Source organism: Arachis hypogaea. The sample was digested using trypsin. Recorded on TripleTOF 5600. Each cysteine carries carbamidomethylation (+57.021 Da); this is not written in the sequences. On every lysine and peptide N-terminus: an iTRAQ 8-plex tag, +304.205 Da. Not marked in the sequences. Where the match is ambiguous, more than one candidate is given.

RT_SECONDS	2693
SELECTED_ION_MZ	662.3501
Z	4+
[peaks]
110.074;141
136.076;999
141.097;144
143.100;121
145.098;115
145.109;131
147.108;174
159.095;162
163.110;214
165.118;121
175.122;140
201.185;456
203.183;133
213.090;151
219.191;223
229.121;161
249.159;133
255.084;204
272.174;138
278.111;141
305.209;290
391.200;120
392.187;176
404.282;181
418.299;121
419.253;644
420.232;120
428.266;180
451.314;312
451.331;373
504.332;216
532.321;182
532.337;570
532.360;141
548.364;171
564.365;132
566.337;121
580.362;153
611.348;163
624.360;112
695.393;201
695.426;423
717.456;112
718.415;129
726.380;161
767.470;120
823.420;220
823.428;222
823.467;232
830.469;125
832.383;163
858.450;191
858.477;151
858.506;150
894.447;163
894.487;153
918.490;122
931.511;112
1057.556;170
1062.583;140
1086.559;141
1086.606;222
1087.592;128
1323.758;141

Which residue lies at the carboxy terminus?
K, that is, lysine.

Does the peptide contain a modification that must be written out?
No modifications to list.

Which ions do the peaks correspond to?
451.314 → y1 +K
611.348 → y2 +C
726.380 → y3 +D
823.428 → y4 +P
419.253 → b1 +N
532.337 → b2 +I
695.393 → b3 +Y
858.477 → b4 +Y
1086.559 → b6 +ID
830.469 → a4
136.076 → immonium Y
305.209 → intact tag

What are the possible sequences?
NIYYIDLYNIYAPDCK (0.99)

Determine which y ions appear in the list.
y1, y2, y3 and y4.